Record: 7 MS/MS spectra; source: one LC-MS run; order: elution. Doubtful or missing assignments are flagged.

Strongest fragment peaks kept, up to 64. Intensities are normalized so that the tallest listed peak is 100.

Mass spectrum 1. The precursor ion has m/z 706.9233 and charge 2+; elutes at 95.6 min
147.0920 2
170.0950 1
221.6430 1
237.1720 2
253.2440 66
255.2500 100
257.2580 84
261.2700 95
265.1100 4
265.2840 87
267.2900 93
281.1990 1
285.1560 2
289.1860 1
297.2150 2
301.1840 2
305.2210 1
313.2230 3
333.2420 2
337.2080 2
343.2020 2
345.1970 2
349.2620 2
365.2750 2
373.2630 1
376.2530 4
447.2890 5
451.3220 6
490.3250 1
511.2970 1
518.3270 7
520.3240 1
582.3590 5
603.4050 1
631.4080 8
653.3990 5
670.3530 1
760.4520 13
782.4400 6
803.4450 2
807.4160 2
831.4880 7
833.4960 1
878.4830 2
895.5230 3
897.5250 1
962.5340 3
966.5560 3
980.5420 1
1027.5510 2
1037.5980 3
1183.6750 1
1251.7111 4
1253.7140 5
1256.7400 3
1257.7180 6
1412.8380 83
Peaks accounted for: 1412.8380 (parent), 760.4520 (b5), 631.4080 (b4), 518.3270 (b3), 831.4880 (b6), 451.3220 (y1), 782.4400 (y4), 447.2890 (b2), 582.3590 (y2), 653.3990 (y3), 376.2530 (b1), 962.5340 (b7), 895.5230 (y5), 1037.5980 (y7), 966.5560 (y6), 490.3250 (a3)
Peptide: (tmtpro)-AAALEAMK(tmtpro)
Conf.: 90%
Modified residues: a TMTpro tag on the N-terminus and a TMTpro tag on K8; Elemental formula: C50[13C]14H111N11[15N]4O17S; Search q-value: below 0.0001

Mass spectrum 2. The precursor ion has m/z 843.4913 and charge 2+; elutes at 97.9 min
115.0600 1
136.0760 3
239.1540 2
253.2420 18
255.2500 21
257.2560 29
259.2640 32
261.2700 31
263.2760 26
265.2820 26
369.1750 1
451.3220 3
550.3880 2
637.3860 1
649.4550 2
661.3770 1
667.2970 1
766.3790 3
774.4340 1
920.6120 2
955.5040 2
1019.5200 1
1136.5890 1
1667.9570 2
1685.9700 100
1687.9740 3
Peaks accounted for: 1685.9700 (parent), 451.3220 (y1), 766.3790 (b4), 550.3880 (y2), 920.6120 (y6), 649.4550 (y3), 667.2970 (b3), 1019.5200 (b7-H2O), 1136.5890 (b8)
Peptide: (tmtpro)-DSC(cam)VGTLVVK(tmtpro)
Conf.: 90%
Modified residues: a TMTpro tag on the N-terminus, carbamidomethylation on C3 and a TMTpro tag on K10; Elemental formula: C61[13C]14H130N14[15N]4O22S; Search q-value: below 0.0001

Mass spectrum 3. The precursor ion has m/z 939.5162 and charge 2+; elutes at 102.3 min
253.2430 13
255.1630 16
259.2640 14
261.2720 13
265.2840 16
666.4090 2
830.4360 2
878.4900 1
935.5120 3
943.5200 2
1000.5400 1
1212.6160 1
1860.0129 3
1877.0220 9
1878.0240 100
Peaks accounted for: 1878.0240 (parent), 935.5120 (y6), 943.5200 (b6), 666.4090 (y3), 830.4360 (b5), 878.4900 (y5), 1000.5400 (b7), 1212.6160 (b9)
Peptide: (tmtpro)-AFSGYLGPDQSK(tmtpro)
Conf.: 90%
Modified residues: a TMTpro tag on the N-terminus and a TMTpro tag on K12; Elemental formula: C73[13C]14H134N16[15N]4O25; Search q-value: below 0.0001

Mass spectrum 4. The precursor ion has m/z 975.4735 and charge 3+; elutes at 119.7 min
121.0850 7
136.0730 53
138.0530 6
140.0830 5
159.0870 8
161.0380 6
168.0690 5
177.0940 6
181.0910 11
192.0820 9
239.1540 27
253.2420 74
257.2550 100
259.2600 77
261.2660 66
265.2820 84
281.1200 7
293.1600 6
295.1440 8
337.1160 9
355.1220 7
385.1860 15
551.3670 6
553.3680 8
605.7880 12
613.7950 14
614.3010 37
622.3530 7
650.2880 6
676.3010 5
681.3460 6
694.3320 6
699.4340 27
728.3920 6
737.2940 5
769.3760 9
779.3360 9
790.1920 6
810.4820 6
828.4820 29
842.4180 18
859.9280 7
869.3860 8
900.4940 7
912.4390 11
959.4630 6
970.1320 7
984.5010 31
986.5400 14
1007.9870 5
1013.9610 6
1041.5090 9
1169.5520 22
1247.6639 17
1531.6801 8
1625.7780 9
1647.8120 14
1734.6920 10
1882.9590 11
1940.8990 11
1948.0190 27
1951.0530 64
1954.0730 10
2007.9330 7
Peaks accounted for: 136.0730 (imm Y), 984.5010 (b7), 828.4820 (y4), 699.4340 (y3), 842.4180 (b5), 1247.6639 (y9), 986.5400 (y6), 1940.8990 (y15), 1041.5090 (b8), 1531.6801 (b12-H2O), 810.4820 (y4-H2O)
Peptide: (tmtpro)-SDFSTAAGQGYC(cam)QGGFSAEFTK(tmtpro)
Conf.: 90%
Modified residues: a TMTpro tag on the N-terminus, carbamidomethylation on C12 and a TMTpro tag on K22; Elemental formula: C116[13C]14H192N28[15N]4O42S; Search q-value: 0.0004

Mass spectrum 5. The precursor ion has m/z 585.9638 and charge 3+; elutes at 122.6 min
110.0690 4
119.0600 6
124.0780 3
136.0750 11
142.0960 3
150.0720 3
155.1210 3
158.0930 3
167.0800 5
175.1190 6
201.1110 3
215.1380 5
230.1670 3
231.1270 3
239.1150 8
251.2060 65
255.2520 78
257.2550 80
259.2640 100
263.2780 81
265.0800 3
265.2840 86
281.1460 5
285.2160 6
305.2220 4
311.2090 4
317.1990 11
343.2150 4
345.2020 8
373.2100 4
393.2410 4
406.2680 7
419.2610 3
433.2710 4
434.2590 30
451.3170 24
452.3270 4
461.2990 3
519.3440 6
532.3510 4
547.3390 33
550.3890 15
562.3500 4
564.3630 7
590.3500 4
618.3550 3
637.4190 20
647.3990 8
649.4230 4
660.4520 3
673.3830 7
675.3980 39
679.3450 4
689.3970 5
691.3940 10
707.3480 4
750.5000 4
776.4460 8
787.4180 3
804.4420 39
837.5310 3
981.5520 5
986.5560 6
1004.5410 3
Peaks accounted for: 175.1190 (y1), 433.2710 (b2), 707.3480 (b5), 158.0930 (y1-NH3)
Peptide: (tmtpro)-AGGGC(cam)VMTIGEMLR
Conf.: 50%
Close rivals: none of these 50%
Likely co-fragmented peptide: (tmtpro)-ELQELSLSVK(tmtpro), charge 3, m/z 585.36; its peaks: 451.3170 (y1), 547.3390 (b2), 550.3890 (y2), 637.4190 (y3), 675.3980 (b3), 750.5000 (y4), 804.4420 (b4), 837.5310 (y5)

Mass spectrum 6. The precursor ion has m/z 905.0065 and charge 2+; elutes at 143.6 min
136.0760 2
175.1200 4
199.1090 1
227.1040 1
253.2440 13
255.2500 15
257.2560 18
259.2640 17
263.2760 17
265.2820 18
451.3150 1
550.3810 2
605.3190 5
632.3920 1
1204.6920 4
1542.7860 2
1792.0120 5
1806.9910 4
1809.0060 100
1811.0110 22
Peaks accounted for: 1809.0060 (parent), 605.3190 (b3), 175.1200 (y1), 1204.6920 (y10), 136.0760 (imm Y)
Peptide: (tmtpro)-NADPETTLLVYLR
Conf.: 60%
Close rivals: none of these 40%

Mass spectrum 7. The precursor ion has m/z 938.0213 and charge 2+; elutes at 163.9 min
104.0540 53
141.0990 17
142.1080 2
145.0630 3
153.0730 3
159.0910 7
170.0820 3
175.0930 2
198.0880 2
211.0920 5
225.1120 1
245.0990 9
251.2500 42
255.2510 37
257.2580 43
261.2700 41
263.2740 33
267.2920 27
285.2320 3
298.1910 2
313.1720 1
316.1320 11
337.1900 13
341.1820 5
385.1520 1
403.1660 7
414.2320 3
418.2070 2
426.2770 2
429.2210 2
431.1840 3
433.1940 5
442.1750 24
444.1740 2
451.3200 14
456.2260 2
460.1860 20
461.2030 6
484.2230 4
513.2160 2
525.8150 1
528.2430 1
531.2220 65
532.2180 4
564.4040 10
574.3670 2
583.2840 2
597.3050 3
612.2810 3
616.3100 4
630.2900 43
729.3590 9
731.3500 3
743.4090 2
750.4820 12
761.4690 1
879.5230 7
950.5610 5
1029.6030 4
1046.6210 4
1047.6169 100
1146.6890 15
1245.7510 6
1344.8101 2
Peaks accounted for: 1047.6169 (y6), 531.2220 (b6), 104.0540 (imm M), 630.2900 (b7), 442.1750 (b5-H2O), 460.1860 (b5), 1146.6890 (y7), 451.3200 (y1), 750.4820 (y3), 316.1320 (b3), 564.4040 (y2), 729.3590 (b8), 879.5230 (y4), 159.0910 (imm W), 403.1660 (b4), 1245.7510 (y8), 950.5610 (y5), 1029.6030 (y6-H2O), 597.3050 (int PAEWI), 612.2810 (b7-H2O), 1344.8101 (y9), 513.2160 (b6-H2O), 385.1520 (b4-H2O)
Peptide: (ac)-AMASGAVVVPAEWIK(tmtpro)
Conf.: 99%
Modified residues: acetylation on the N-terminus and a TMTpro tag on K15; Elemental formula: C80[13C]7H140N18[15N]2O23S; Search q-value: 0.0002

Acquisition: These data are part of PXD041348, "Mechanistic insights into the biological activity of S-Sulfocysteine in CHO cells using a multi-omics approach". The sample derives from Cricetulus griseus. Conditions of this sample: run type: fraction series; strain: CHO-K1 GS; material: cells; extract: tryptic peptides, high pH reversed-phase fraction; fraction: fraction 3. The sample was digested using trypsin. Instrument used: timsTOF Pro.